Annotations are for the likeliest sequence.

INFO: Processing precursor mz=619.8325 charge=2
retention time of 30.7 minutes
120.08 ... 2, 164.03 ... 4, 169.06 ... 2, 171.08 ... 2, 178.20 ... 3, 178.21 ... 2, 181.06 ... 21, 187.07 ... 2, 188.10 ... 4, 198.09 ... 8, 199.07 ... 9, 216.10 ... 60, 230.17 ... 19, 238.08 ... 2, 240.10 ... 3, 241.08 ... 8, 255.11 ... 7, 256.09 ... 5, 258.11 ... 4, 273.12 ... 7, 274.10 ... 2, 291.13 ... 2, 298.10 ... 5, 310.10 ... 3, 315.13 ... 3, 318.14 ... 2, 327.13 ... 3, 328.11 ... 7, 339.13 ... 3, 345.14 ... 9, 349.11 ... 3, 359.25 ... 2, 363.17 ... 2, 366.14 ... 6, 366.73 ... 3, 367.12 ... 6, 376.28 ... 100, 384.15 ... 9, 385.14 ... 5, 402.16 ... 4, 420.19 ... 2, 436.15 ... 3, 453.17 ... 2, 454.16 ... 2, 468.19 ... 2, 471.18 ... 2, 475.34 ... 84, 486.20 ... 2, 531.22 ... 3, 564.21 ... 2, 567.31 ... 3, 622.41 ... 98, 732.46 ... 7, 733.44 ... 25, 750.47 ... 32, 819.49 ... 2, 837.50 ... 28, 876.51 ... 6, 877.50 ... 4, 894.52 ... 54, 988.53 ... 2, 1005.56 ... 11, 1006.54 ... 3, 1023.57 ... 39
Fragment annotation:
120.08	imm(F)
169.06	internal EG-H2O
187.07	internal EG
188.10	a2
198.09	b2-H2O
199.07	b2-NH3
216.10	b2
230.17	whole tag
240.10	internal QE-H2O
255.11	internal GSQ-H2O
256.09	internal EGS-H2O
258.11	internal QE
273.12	internal GSQ
274.10	internal EGS
315.13	internal QEG
327.13	b3-H2O
328.11	b3-NH3
345.14	b3
359.25	y1-NH3
363.17	internal SQF
376.28	y1
384.15	b4-H2O
385.14	b4-NH3
402.16	b4
420.19	internal GSQF
471.18	b5-H2O
475.34	y2
567.31	y8-H2O^2
622.41	y3
732.46	y4-H2O
733.44	y4-NH3
750.47	y4
819.49	y5-H2O
837.50	y5
876.51	y6-H2O
877.50	y6-NH3
894.52	y6
1005.56	y7-H2O
1006.54	y7-NH3
1023.57	y7
Putative IDs: {"SQEGSQFVK(tmt)": 0.99}
Modified residues: a TMT 6/10/11-plex tag on K9
Formula: C51[13C]4H88N13[15N]O18
Monoisotopic mass: 1237.6506 Da
Backbone bonds with an ion: 7 of 8
Protein match: Eukaryotic peptide chain release factor subunit 1 (Etf1, Q8BWY3)
Taxon: Mus musculus

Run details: Material from Mus musculus was analysed. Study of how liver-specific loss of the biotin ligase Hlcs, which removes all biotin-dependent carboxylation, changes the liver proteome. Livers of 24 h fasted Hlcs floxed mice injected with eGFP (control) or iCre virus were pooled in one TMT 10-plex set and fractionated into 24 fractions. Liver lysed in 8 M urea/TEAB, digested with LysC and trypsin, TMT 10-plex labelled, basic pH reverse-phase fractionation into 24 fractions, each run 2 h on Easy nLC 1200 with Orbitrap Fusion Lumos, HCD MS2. Digestion: trypsin. Mass spectrometer Orbitrap Fusion Lumos, fragmentation HCD.